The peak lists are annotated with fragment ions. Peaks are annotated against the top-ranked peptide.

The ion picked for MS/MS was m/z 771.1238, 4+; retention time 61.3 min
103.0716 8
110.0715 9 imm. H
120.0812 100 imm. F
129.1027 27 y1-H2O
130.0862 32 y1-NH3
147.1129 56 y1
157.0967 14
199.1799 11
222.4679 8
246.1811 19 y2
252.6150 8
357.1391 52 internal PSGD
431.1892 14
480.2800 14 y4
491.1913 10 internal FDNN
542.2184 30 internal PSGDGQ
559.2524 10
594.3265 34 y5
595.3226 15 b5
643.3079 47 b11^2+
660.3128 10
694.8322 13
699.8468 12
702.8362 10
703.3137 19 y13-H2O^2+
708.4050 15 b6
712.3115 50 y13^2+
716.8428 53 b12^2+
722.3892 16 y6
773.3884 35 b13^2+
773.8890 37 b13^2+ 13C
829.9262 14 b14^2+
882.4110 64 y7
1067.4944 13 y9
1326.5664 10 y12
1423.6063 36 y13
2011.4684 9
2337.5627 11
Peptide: SKHLEISFDNNFLIPSGDGQC(cam)QNSFVK [99%]
Chemical formula: C135H205N37O44S; Theoretical neutral mass: 3080.4662 Da; Mass error: -0.0 ppm; Matched intensity: 85%; Bond coverage: 14 of 26; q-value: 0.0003; Source protein: Cubilin (CUBN, O60494); Protein positions: 2840-2866; Species: Homo sapiens; Precursor neutral mass: 3080.466 Da

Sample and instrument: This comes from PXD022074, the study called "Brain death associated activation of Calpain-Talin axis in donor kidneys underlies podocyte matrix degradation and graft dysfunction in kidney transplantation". The sample material stems from Homo sapiens. The sample: run type: fraction series; material: kidney cortex biopsy, pooled; fraction: gel slice 03. Digestion of the proteins employed trypsin. The measurements were made on Q Exactive HF.